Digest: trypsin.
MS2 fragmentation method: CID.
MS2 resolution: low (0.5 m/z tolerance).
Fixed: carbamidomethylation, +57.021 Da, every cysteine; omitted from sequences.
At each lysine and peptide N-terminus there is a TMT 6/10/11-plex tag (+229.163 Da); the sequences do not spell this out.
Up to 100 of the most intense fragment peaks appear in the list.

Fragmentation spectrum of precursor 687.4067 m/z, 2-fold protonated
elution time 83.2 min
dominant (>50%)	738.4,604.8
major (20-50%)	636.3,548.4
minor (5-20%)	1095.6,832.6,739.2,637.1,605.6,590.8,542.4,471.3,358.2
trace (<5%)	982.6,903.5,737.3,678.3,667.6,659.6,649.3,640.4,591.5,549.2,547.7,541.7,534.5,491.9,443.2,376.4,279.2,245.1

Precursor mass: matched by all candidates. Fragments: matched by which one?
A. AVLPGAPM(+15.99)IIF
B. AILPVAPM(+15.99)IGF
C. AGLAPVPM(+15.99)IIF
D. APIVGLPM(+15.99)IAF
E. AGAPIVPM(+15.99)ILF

It's C: AGLAPVPM(+15.99)IIF. The number of matched b and y ions is 6 for A, 0 for B, 10 for C, 1 for D and 6 for E.

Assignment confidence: 98%
Interpreted peaks:
| m/z | ion |
|---|---|
| 279.2 | y2 |
| 636.3 | y5 |
| 832.6 | y7 |
| 903.5 | y8 |
| 358.2 | b2 |
| 471.3 | b3 |
| 542.4 | b4 |
| 738.4 | b6 |
| 982.6 | b8 |
| 1095.6 | b9 |
| 678.3 | p-H2O²⁺ |
| 637.1 | y5 13C |
| 739.2 | b6 13C |